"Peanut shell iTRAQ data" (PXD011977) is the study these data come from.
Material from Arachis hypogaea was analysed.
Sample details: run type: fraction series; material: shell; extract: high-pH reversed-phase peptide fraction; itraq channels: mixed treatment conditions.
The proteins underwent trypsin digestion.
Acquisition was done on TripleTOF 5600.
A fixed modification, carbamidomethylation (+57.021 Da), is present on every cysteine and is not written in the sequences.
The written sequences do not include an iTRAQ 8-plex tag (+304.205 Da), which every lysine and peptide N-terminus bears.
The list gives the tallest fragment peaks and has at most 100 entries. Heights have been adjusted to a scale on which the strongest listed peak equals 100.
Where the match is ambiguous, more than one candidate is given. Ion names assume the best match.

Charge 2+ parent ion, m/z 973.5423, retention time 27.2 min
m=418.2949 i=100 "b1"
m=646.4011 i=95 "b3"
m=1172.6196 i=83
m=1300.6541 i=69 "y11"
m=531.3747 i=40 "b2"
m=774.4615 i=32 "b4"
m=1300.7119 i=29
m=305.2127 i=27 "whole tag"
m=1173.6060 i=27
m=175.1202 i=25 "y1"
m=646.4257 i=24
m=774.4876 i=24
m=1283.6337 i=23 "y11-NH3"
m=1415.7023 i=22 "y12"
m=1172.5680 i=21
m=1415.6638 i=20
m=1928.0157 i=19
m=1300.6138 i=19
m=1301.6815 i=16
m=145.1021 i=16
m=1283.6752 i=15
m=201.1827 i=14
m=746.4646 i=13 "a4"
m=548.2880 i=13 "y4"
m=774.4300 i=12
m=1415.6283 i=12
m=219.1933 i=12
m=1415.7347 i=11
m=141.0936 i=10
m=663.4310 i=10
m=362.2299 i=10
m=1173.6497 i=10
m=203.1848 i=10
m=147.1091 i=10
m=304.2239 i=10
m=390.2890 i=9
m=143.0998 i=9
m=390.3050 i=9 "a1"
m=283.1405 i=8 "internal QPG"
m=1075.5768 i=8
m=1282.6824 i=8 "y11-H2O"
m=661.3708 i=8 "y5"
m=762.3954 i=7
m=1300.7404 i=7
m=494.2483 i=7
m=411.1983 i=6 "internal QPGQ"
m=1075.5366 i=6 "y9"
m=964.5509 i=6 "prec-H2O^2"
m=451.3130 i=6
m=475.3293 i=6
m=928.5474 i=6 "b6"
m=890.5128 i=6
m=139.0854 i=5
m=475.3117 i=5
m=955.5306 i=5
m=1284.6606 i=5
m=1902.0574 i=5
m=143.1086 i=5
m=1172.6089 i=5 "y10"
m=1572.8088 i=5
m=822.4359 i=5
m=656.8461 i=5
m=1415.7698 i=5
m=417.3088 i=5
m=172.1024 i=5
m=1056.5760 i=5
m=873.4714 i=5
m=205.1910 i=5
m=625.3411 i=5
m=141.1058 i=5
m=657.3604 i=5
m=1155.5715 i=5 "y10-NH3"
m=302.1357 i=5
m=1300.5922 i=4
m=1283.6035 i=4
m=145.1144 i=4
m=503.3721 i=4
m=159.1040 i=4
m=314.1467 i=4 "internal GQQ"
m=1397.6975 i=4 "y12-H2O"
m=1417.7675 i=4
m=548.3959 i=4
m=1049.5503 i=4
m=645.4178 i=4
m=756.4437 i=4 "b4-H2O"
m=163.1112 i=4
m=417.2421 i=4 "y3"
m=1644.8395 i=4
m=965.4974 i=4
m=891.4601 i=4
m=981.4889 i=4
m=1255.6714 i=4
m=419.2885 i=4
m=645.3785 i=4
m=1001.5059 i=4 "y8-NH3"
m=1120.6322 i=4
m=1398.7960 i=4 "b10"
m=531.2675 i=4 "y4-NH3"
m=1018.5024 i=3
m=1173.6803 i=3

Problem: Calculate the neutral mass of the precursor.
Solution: Taking the proton mass 1.00728 off the m/z and then multiplying by 2 gives 1945.070 Da.

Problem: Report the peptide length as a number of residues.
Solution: Number of residues: 14.

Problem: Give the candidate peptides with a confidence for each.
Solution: ILDQPGQQTIMLER
Conf.: 0.99